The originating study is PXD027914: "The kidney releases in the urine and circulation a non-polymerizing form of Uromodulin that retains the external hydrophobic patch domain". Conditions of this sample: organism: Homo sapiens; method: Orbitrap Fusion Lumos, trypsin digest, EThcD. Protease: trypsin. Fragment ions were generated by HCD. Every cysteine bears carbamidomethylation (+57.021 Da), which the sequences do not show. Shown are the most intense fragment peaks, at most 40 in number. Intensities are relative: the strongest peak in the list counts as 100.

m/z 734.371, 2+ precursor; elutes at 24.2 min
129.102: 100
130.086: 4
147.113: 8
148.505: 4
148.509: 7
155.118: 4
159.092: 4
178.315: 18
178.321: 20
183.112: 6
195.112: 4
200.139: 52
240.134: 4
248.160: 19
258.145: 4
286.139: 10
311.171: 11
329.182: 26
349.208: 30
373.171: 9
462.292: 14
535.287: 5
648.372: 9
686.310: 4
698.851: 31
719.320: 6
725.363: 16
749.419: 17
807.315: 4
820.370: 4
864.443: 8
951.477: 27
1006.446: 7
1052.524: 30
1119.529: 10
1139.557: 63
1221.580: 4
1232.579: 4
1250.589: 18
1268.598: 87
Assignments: 129.102 (y1-H2O); 1268.598 (y11); 1139.557 (y10); 200.139 (b2); 698.851 (y12++); 1052.524 (y9); 349.208 (y3); 951.477 (y8); 329.182 (b3); 248.160 (y2); 1250.589 (y11-H2O); 749.419 (y6); 725.363 (precursor-H2O++); 462.292 (y4); 311.171 (b3-H2O); 1119.529 (b10); 648.372 (y5); 864.443 (y7); 147.113 (y1); 1006.446 (b9); 719.320 (b7); 183.112 (b2-NH3); 240.134 (internal KE-H2O); 820.370 (b8); 258.145 (internal KE); 159.092 (imm. W); 130.086 (y1-NH3)
Proposed peptide: AKESTSDTWITTK
ID confidence: 99%
PTMs: none | Molecular formula: C63H102N16O24 | Bond coverage: 12 of 12 | Neutral mass: 1466.727 Da | Order taken from the database: none